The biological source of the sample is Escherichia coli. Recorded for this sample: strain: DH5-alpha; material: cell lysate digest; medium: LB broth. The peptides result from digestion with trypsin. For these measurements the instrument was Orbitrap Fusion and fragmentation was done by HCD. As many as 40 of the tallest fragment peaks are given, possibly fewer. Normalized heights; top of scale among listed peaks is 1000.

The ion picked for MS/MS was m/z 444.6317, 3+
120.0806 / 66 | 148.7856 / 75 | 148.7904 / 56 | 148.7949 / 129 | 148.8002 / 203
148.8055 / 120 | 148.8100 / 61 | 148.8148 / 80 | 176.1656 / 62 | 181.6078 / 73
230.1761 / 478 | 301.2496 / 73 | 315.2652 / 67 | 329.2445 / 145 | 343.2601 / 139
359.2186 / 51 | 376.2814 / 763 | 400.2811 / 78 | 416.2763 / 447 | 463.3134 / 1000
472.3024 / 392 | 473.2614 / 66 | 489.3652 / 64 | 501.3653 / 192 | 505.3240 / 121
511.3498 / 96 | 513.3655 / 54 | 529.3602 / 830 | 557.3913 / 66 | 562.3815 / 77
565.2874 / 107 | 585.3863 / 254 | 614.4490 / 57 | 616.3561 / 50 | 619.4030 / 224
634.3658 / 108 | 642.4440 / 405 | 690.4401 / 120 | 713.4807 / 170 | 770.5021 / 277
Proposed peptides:
1) [+229.1629]-VSLIAGVSK[+229.1629]	high, 99%
Protein: Alanine--tRNA ligase (alaS, Q8X3W8); Species: Escherichia coli; Precursor neutral mass: 1330.873 Da
Interpreted peaks:
120.0806 / 66 <?> | 148.7856 / 75 <?> | 148.7904 / 56 <?> | 148.7949 / 129 <?> | 148.8002 / 203 <?>
148.8055 / 120 <?> | 148.8100 / 61 <?> | 148.8148 / 80 <?> | 176.1656 / 62 <?> | 181.6078 / 73 <?>
230.1761 / 478 <?> | 301.2496 / 73 <a1> | 315.2652 / 67 <?> | 329.2445 / 145 <b1> | 343.2601 / 139 <?>
359.2186 / 51 <?> | 376.2814 / 763 <y1> | 400.2811 / 78 <?> | 416.2763 / 447 <b2> | 463.3134 / 1000 <y2>
472.3024 / 392 <?> | 473.2614 / 66 <?> | 489.3652 / 64 <?> | 501.3653 / 192 <a3> | 505.3240 / 121 <?>
511.3498 / 96 <b3-18> | 513.3655 / 54 <?> | 529.3602 / 830 <b3> | 557.3913 / 66 <?> | 562.3815 / 77 <y3>
565.2874 / 107 <?> | 585.3863 / 254 <?> | 614.4490 / 57 <a4> | 616.3561 / 50 <?> | 619.4030 / 224 <y4>
634.3658 / 108 <?> | 642.4440 / 405 <b4> | 690.4401 / 120 <y5> | 713.4807 / 170 <b5> | 770.5021 / 277 <b6>